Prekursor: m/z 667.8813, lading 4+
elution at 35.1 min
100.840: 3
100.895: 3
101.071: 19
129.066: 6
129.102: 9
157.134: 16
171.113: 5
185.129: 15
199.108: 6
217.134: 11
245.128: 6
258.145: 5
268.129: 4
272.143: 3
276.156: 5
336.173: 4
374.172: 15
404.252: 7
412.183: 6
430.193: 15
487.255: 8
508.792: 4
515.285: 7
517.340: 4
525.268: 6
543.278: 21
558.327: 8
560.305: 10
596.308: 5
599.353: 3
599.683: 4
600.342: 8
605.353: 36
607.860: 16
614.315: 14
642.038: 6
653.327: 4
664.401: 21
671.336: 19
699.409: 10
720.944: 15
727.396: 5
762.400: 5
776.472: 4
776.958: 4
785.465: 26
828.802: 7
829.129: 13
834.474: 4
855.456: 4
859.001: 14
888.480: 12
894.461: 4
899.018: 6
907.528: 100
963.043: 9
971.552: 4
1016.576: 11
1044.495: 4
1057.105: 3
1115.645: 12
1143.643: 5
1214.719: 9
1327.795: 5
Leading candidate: LAPTSSGLQPFEILVVKNQEIKEK (0.99)
Formula: C121H202N30O37; Explained intensity: 83%; Cleavages seen: 16 of 23; From protein: Nitroreductase (Celly_2843, F0RBL0); Protein positions: 35-58; Neutral mass: 2667.496 Da
Ion assignments: 907.53: y15^2, 605.35: y15^3, 785.47: y13^2, 543.28: internal PTSSGL, 664.40: y11^2, 101.07: Q immonium, 607.86: y10^2, 157.13: a2, 374.17: internal PFE, 720.94: y12^2, 430.19: internal PTSSG, 185.13: b2, 859.00: y14^2, 614.32: b7, 829.13: y22^3 isotope, 1115.65: y9, 888.48: y7, 1016.58: y8, 217.13: internal PF-CO, 699.41: a8, 129.10: y1-H2O, 963.04: y16-NH3^2, 1214.72: y10, 558.33: y9^2, 600.34: internal PFEIL, 487.26: internal PFEI, 828.80: y22^3, 404.25: y3, 245.13: internal PF, 899.02: y15-NH3^2, 199.11: internal PT, 727.40: b8, 171.11: internal GL, 276.16: y2, 258.15: y2-H2O, 1327.80: y11, 1143.64: y20^2, 596.31: b7-H2O, 517.34: y4, 971.55: y16^2, 776.96: y13-NH3^2, 855.46: b9, 508.79: y8^2

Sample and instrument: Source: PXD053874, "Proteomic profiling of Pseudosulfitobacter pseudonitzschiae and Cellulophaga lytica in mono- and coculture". Organisms in this study: Cellulophaga lytica and Pseudosulfitobacter pseudonitzschiae. The sample: material: cells from agar colonies; medium: RMAR agar (1.2% agar). The digestion used trypsin. Fragmentation: HCD; instrument: Orbitrap Exploris 480.